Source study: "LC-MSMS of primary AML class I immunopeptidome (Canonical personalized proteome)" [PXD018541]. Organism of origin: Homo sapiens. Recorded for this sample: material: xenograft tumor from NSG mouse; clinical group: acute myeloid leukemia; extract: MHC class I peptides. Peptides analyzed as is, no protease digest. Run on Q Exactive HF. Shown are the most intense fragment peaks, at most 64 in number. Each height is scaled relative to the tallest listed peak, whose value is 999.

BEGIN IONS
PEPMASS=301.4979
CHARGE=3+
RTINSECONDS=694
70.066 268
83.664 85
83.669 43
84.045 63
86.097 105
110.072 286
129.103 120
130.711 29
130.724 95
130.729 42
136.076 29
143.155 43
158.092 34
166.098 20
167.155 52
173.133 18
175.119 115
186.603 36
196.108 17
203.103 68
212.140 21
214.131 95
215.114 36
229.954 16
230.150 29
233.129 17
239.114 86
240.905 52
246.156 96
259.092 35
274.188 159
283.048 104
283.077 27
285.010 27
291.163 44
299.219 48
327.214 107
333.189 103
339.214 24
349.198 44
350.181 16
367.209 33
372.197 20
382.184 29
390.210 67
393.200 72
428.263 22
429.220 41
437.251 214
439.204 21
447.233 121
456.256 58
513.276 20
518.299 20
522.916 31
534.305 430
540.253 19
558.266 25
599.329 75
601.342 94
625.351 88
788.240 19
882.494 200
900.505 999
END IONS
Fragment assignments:
- imm(E-H2O), 84.045
- imm(L/I), 86.097
- y1-NH3, 158.092
- y1, 175.119
- y4-H2O++, 186.603
- b2, 214.131
- y5-H2O++, 215.114
- y2, 246.156
- a3, 299.219
- b3, 327.214
- y3, 333.189
- y4-H2O, 372.197
- y4, 390.210
- a4, 428.263
- y5-H2O, 429.220
- y5, 447.233
- b4, 456.256
- b5, 513.276
- y6-H2O, 558.266
Peptide: GRLEGGSAR, 0.98
Calculated monoisotopic mass: 901.4730 Da
Precursor mass error: -1.2 ppm
Matched intensity: 22%
Bonds covered: 7 of 8
Protein's organism: Homo sapiens
Order not shown by the fragments: G1-R2